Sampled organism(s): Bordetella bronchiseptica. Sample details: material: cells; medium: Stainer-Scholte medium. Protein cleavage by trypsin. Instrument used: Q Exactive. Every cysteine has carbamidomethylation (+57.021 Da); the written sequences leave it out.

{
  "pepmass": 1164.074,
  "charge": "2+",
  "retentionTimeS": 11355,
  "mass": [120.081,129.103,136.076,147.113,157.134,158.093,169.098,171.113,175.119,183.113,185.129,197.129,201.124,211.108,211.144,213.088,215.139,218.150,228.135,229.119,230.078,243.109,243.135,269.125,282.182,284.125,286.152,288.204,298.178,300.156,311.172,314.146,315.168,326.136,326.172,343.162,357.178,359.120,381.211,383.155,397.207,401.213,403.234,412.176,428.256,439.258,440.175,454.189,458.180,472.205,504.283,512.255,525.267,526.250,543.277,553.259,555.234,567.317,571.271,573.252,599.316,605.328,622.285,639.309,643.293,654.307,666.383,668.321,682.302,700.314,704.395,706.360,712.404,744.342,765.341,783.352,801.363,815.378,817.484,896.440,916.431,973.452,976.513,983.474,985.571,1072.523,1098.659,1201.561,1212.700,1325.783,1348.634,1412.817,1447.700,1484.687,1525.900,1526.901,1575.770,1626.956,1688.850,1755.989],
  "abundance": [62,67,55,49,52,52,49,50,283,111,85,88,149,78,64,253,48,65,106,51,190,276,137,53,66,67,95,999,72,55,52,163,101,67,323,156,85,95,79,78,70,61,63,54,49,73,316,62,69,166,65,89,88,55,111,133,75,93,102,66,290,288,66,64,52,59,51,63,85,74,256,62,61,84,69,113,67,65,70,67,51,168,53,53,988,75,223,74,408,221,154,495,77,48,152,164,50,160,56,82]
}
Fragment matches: {"147.113": "y1 +K", "218.150": "y2 +A", "381.211": "y3 +Y", "512.255": "y4 +M", "643.293": "y5 +M", "744.342": "y6 +T", "815.378": "y7 +A", "916.431": "y8 +T", "973.452": "y9 +G", "1072.523": "y10 +V", "1201.561": "y11 +E", "1348.634": "y12 +F", "1447.700": "y13 +V", "1575.770": "y14 +Q", "1688.850": "y15 +L", "243.109": "b3 +AGN", "314.146": "b4 +A", "639.309": "b7 +PDI", "129.103": "y1-H2O", "201.124": "y2-NH3", "622.285": "b7-NH3", "286.152": "a4", "120.081": "F immonium", "136.076": "Y immonium"}
Top candidate: AGNAPDILQVFEVGTATMMYAK - confident, 99%
Modifications: none | Molecular formula: C103H163N25O32S2 | Theoretical neutral mass: 2326.1337 Da | Bonds covered: 17 of 21 | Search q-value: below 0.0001 | Protein: sn-glycerol-3-phosphate-binding periplasmic protein UgpB (L490_2727, A0ABR4RK66) | Protein's organism: Bordetella bronchiseptica | Neutral mass: 2326.133 Da | Order not shown by the fragments: A1-N3, P5-I7
Likely interfering peptide: EVDGGLETLSLNLPAIVTTDLR (2+), giving y1 175.119, b2 229.119, y2 288.204, y3 403.234, b6 571.271, y5 605.328, b7 700.314, y6 704.395, b8 801.363, y7 817.484, y9 985.571, y10 1098.659, y11 1212.700, y12 1325.783, y13 1412.817, y14 1525.900, y15 1626.956, y16 1755.989